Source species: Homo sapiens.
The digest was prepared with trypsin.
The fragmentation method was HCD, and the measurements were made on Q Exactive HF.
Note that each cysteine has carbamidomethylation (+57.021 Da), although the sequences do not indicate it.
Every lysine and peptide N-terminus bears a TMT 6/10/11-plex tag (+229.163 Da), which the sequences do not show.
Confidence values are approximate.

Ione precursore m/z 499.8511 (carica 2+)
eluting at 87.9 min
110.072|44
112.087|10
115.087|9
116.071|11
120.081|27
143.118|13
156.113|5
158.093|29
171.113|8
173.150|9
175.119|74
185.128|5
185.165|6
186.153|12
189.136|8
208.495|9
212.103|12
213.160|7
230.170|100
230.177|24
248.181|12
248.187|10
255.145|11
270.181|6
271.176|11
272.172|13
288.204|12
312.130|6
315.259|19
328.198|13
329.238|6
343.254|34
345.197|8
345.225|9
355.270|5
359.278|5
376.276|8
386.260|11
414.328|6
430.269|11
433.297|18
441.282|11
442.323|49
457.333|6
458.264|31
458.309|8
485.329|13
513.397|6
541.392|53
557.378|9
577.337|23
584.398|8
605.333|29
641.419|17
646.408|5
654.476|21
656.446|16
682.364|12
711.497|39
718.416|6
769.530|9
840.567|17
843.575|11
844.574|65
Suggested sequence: LVVLGIR
Reliability: fairly high
Matched intensity: 48%
Cleavages seen: 6 of 6
Order not fixed by the main ion series: none
Explained peaks: {"y1+ +R": 175.119, "y2+ +I": 288.204, "y3+ +G": 345.225, "y4+ +L": 458.309, "y5+ +V": 557.378, "y6+ +V": 656.446, "b1+ +L": 343.254, "b2+ +V": 442.323, "b3+ +V": 541.392, "b4+ +L": 654.476, "b5+ +G": 711.497, "y1-NH3+": 158.093, "y2-NH3+": 271.176, "y3-NH3+": 328.198, "y4-NH3+": 441.282, "a1+": 315.259, "a2+": 414.328, "a3+": 513.397, "int VLG": 270.181, "immonium R-NH3": 112.087, "cleaved tag": 230.170}